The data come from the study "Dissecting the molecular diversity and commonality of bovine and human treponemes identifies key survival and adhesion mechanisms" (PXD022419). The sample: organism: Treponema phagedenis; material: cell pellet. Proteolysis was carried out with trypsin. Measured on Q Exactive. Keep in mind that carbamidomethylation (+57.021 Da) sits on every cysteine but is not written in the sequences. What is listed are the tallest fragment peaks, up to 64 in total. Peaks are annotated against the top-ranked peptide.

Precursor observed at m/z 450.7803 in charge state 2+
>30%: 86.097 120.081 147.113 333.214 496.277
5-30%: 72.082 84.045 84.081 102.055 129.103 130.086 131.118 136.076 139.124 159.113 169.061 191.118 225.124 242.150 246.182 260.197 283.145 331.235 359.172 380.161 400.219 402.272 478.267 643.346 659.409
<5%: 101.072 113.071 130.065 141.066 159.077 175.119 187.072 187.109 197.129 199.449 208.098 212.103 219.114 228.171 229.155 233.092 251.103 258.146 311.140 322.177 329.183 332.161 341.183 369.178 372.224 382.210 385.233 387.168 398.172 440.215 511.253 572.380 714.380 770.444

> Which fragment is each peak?
84.045 Q-NH3 immonium | 84.081 K-NH3 immonium | 86.097 L/I immonium | 101.072 Q immonium | 129.103 y(1)-H2O | 130.086 y(1)-NH3 | 147.113 y(1) | 225.124 b(2)-NH3 | 242.150 b(2) | 258.146 internal-SGI | 260.197 y(2) | 329.183 b(3) | 331.235 y(3) | 369.178 b(4)-NH3 | 385.233 y(8)-H2O^2+ | 402.272 y(4) | 572.380 y(6) | 659.409 y(7) | 770.444 y(8)-NH3

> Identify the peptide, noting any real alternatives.
LQSGIAALK, firm, 99%
Probable co-eluting peptide: EGAFYSVK (2+, m/z 450.73): 187.072 b(2) | 246.182 y(2) | 333.214 y(3) | 496.277 y(4) | 643.346 y(5) | 714.380 y(6)